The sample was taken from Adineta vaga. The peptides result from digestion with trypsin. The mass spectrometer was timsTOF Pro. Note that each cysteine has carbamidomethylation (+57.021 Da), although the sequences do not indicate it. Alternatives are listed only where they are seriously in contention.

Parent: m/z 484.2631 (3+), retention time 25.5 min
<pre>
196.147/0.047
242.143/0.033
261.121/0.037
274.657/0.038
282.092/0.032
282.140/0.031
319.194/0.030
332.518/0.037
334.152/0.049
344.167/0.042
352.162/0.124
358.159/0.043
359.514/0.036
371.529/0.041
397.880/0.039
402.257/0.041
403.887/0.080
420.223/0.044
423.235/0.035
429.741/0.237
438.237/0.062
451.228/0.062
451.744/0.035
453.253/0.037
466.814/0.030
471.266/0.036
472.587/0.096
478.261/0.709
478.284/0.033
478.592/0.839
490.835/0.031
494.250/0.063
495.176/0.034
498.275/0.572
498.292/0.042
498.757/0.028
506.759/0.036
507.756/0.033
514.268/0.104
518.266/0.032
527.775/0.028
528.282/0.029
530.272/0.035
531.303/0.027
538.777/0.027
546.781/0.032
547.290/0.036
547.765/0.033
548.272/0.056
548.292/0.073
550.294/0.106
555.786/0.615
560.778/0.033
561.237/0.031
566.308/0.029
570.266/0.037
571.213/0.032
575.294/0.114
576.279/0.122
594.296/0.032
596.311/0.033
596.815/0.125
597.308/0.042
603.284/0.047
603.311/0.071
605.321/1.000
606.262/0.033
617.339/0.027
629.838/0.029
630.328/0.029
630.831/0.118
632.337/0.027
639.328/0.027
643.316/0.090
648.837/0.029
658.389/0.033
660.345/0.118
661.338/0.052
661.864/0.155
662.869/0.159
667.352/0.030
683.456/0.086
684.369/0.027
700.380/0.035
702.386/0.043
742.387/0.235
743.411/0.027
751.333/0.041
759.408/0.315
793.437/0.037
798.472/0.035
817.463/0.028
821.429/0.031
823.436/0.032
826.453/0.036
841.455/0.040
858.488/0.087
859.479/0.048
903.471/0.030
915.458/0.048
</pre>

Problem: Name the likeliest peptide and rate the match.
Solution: QIVDHVVEEARR - 0.99

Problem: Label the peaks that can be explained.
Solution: 352.162: int. VDH, 358.159: int. VEE, 402.257: y3, 429.741: y7++, 438.237: b4-H2O, 451.228: int. VDHV, 451.744: b8-H2O++, 478.261: precursor-H2O+++, 478.592: precursor-NH3+++, 498.275: y8++, 514.268: y4-NH3, 531.303: y4, 546.781: y9-H2O++, 555.786: y9++, 560.778: b10++, 575.294: b5-H2O, 576.279: b5-NH3, 596.311: y10-H2O++, 596.815: y10-NH3++, 605.321: y10++, 629.838: b11-H2O++, 630.328: b11-NH3++, 643.316: y5-NH3, 660.345: y5, 661.864: y11++, 742.387: y6-NH3, 759.408: y6, 841.455: y7-NH3, 858.488: y7, 903.471: b8-NH3